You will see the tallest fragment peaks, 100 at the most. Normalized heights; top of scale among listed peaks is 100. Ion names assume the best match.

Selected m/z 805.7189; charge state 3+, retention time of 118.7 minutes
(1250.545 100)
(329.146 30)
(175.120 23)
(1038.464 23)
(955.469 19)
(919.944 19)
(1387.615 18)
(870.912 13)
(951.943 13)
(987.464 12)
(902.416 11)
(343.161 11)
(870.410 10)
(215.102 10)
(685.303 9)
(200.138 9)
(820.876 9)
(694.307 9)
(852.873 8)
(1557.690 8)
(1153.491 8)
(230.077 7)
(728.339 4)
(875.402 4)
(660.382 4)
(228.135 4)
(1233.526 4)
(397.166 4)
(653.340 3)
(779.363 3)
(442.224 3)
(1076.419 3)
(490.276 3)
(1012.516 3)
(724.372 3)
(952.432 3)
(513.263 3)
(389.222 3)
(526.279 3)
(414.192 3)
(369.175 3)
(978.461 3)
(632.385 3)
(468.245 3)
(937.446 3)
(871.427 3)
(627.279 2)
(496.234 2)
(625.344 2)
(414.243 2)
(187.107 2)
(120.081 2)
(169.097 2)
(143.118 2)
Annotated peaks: 175.120: y1; 627.279: y4; 728.339: y5; 875.402: y6; 1038.464: y7; 1153.491: y8; 1250.545: y9; 1387.615: y10; 694.307: y10^2; 1557.690: y12; 779.363: y12^2; 852.873: y13^2; 902.416: y14^2; 951.943: y15^2; 987.464: y16^2; 215.102: b2; 329.146: b3; 442.224: b4; 513.263: b5; 1233.526: y9-NH3; 685.303: y10-H2O^2; 820.876: y13-CH4SO^2; 870.410: y14-CH4SO^2; 919.944: y15-CH4SO^2; 955.469: y16-CH4SO^2; 978.461: y16-H2O^2; 496.234: b5-NH3; 187.107: a2; 200.138: int. NL-CO; 228.135: int. NL; 230.077: int. DN; 343.161: int. DNL; 120.081: immonium F; 870.912: y14-CH4SO^2 iso1
Ranking:
  VDNLAVVM(ox)GLHPDYFTSFW(diox)R, probability 85%
Mods: oxidation on M8 and dioxidation on W19 | Calculated mass: 2414.1365 Da | Precursor error: -0.7 ppm | Share of listed intensity explained: 88% | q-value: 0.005 | Protein's organism: Homo sapiens | Order not fixed by the main ion series: V1-D2, G9-L10, S17-W19

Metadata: Taxon: Homo sapiens. Recorded for this sample: strain: HepG2; material: cell lysate; extract: anti-Flag pull-down; time: 24 h after adenovirus. For digestion, trypsin was used. MS/MS on Orbitrap Fusion, fragmentation by HCD.